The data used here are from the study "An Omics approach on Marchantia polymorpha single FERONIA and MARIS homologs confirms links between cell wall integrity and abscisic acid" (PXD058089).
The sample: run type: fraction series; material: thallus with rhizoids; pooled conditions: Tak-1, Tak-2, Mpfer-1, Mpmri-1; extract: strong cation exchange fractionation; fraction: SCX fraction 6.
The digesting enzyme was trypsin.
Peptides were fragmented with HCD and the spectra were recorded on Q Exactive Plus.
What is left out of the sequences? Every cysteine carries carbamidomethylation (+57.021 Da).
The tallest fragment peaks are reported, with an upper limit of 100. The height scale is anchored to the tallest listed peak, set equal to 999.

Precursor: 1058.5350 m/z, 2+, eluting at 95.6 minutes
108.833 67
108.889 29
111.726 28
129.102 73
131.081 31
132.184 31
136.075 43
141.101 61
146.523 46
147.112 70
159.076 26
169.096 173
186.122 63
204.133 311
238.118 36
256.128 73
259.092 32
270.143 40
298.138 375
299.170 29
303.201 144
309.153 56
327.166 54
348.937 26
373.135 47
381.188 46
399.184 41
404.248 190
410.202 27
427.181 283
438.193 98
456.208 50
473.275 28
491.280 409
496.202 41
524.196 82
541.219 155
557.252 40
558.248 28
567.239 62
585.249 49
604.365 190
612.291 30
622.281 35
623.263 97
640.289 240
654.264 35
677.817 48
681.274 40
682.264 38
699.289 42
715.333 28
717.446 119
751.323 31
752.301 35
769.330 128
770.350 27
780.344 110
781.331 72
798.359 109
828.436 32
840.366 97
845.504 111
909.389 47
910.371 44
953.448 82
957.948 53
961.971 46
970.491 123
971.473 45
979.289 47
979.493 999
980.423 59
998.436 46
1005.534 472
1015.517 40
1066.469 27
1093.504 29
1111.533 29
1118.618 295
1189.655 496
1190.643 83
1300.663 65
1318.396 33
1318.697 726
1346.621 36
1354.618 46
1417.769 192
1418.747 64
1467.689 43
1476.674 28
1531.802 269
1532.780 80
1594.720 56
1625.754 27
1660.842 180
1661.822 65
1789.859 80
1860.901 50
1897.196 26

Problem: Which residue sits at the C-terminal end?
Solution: Lysine, i.e. K.

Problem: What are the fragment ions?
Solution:
mz,ion
147.112,y1 +K
204.133,y2 +G
303.201,y3 +V
404.248,y4 +T
491.280,y5 +S
604.365,y6 +L
717.446,y7 +L
845.504,y8 +Q
1005.534,y9 +C
1118.618,y10 +L
1189.655,y11 +A
1318.697,y12 +E
1417.769,y13 +V
1531.802,y14 +N
1660.842,y15 +E
979.493,y18++ +PAE
159.076,b2 +SA
256.128,b3 +P
327.166,b4 +A
456.208,b5 +E
585.249,b6 +E
699.289,b7 +N
798.359,b8 +V
998.436,b10 +EA
129.102,y1-H2O
186.122,y2-H2O
970.491,y18-H2O++
238.118,b3-H2O
309.153,b4-H2O
438.193,b5-H2O
567.239,b6-H2O
681.274,b7-H2O
682.264,b7-NH3
780.344,b8-H2O
781.331,b8-NH3
909.389,b9-H2O
910.371,b9-NH3
980.423,b10-H2O
1093.504,b11-H2O
131.081,a2
299.170,a4
557.252,a6
141.101,AP-CO internal
169.096,AP internal
259.092,EE internal
298.138,PAE internal
373.135,EEN internal
427.181,PAEE internal
541.219,PAEEN internal
640.289,PAEENV internal

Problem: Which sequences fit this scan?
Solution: SAPAEENVEALCQLLSTVGK
Estimated probability: 99%
Close rivals: none